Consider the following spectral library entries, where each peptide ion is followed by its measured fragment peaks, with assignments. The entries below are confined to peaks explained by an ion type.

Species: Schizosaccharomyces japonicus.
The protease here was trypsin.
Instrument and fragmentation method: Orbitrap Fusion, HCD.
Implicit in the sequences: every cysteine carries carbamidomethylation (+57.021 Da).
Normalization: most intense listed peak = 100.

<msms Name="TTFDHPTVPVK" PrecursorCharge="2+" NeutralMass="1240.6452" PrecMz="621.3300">
<mzs>899.431 343.236 640.409 602.262 612.829 881.428 612.329 520.288 1095.556 147.113 1039.563 777.468 129.102 782.354 570.813 130.087</mzs>
<intensities>100 83 82 58 42 38 37 36 36 30 28 20 17 16 16 16</intensities>
<ann>"b8" "y3" "y6" "b5" "parent-NH3^2" "b8-H2O" "parent-H2O^2" "y9^2" "b10" "y1" "y9" "y7" "y1-H2O" "b7-H2O" "y10^2" "y1-NH3"</ann>
</msms>
Chance of being right: 0.99

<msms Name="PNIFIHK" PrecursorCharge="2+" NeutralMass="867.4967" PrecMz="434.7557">
<mzs>771.451 212.103 284.172 657.408 544.325 266.161 110.071 754.432 325.187 397.255 375.202 472.257 147.112 184.107 398.218 511.303 444.259 129.102 251.149 228.135 261.160 130.086 425.751 488.283 120.081</mzs>
<intensities>100 81 77 56 45 41 35 34 32 28 27 26 20 17 16 12 12 11 11 11 10 10 10 10 7</intensities>
<ann>"y6" "b2" "y2" "y5" "y4" "y2-H2O" "immonium H" "y6-NH3" "b3" "y3" "int NIF" "b4" "y1" "a2" "int FIH" "int IFIH" "a4" "y1-H2O" "int IH" "int NI" "int IF" "y1-NH3" "parent-H2O^2" "int NIFI" "immonium F"</ann>
</msms>
Chance of being right: 0.99

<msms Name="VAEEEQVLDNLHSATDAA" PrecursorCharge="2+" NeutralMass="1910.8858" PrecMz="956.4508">
<mzs>441.209 1127.527 1014.447 785.370 686.301 672.293 899.420 558.243 1226.603 429.199 876.417 171.113</mzs>
<intensities>100 47 34 26 24 16 14 12 12 8 7 6</intensities>
<ann>"y9-H2O^2" "b10" "y10" "b7" "b6" "y7" "y9" "b5" "y12" "b4" "b16^2" "b2"</ann>
</msms>
Chance of being right: 0.99